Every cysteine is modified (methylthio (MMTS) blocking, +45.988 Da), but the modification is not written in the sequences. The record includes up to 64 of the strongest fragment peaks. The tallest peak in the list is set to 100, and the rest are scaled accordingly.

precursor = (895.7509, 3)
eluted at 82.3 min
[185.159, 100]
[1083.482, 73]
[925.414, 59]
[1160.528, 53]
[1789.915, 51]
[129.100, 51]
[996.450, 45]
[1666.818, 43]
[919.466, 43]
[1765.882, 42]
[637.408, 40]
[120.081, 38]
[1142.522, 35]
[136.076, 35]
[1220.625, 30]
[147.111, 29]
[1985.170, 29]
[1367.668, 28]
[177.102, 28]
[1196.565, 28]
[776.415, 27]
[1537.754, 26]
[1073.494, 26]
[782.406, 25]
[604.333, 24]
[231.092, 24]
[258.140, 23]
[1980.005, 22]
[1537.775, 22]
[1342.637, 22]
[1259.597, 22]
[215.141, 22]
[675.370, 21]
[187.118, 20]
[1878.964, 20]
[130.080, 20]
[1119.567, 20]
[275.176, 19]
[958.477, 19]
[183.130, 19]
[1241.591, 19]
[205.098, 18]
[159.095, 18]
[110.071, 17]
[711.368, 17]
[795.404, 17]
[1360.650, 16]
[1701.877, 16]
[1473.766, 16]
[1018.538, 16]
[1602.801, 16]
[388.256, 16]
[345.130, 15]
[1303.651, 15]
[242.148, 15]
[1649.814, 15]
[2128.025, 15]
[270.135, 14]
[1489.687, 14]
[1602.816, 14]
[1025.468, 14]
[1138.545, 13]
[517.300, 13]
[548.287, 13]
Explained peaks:
  147.111 y1 +K
  275.176 y2 +Q
  388.256 y3 +L
  517.300 y4 +E
  604.333 y5 +S
  675.370 y6 +A
  776.415 y7 +T
  925.414 y8 +C
  996.450 y9 +A
  1083.482 y10 +S
  1196.565 y11 +L
  205.098 b2 +GF
  795.404 b7
  958.477 b8 +Y
  1073.494 b9 +D
  1160.528 b10 +S
  1259.597 b11 +V
  1360.650 b12 +T
  1489.687 b13 +E
  1142.522 b10-H2O
  1241.591 b11-H2O
  1342.637 b12-H2O
  177.102 a2
  242.148 int(LQ)
  120.081 Imm-F
  136.076 Imm-Y
Proposed sequence: GFLGKEYYDSVTELSACTASELQK
Match probability: 99%
PTMs: only the fixed ones
Chemical formula: C117H181N27O41S2
Theoretical neutral mass: 2684.2350 Da
Matched intensity: 43%
Order not fixed by the main ion series: G1-F2, L3-Y7
Apparently also in the isolation window: VINDNFTIVEGLM[Oxidation]TTVHAYTATQK, 3+, precursor 894.78. Ions: y6 711.368, y7 782.406, y8 919.466, y9 1018.538, y11 1220.625, y12 1367.668, y14 1537.775, y15 1666.818, y16 1765.882, y17 1878.964, y18 1980.005

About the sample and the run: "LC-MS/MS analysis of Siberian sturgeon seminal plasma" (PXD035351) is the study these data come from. The sample was sourced from Acipenser baerii. Recorded for this sample: material: seminal plasma; treatment: LH-RH injection. Digestion of the proteins employed trypsin. Instrument | Orbitrap Exploris 480.